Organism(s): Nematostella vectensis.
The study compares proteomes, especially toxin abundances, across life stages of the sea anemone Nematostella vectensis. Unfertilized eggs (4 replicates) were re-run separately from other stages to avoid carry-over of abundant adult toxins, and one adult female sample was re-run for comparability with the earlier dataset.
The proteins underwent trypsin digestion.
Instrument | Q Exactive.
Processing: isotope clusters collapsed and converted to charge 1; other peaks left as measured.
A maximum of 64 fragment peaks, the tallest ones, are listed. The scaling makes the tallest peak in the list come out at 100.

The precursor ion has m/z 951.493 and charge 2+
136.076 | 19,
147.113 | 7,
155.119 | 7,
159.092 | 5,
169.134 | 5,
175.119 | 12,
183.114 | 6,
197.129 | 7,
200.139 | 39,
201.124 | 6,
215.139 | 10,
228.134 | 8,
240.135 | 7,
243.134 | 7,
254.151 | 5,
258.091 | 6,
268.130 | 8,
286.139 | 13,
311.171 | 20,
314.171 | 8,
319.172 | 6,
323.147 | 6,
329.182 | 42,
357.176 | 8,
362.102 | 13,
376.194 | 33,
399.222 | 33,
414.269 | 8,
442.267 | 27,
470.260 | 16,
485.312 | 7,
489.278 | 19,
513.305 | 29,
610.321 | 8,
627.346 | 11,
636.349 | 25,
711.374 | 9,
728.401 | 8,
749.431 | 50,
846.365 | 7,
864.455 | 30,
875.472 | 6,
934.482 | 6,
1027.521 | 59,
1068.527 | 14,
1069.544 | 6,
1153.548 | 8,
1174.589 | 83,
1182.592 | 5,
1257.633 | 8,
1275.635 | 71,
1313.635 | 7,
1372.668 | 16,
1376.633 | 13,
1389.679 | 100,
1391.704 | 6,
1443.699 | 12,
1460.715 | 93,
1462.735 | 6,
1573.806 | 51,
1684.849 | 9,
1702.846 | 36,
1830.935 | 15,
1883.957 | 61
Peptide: AKELANTFYDLFLGGSR - secure, 99%
Calculated monoisotopic mass: 1900.9683 Da | Matched intensity: 78% | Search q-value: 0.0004 | From protein: GH18 domain-containing protein (NEMVEDRAFT_v1g129669, A7SSA8) | Position in protein: 67-83 | Observed mass: 1900.971 Da
Identified fragments: 136.076 = imm Y; 175.119 = y1; 183.114 = b2-17; 200.139 = b2; 215.139 = int EL-28; 228.134 = int LGG; 243.134 = int EL; 311.171 = b3-18; 314.171 = int ELA; 319.172 = y3; 329.182 = b3; 376.194 = y4; 414.269 = a4; 442.267 = b4; 485.312 = a5; 489.278 = y5; 513.305 = b5; 610.321 = b6-17; 627.346 = b6; 636.349 = y6; 711.374 = b7-17; 728.401 = b7; 749.431 = y7; 864.455 = y8; 875.472 = b8; 1027.521 = y9; 1153.548 = b10; 1174.589 = y10; 1257.633 = y11-18; 1275.635 = y11; 1372.668 = y12-17; 1389.679 = y12; 1443.699 = y13-17; 1460.715 = y13; 1573.806 = y14; 1684.849 = y15-18; 1702.846 = y15; 1830.935 = y16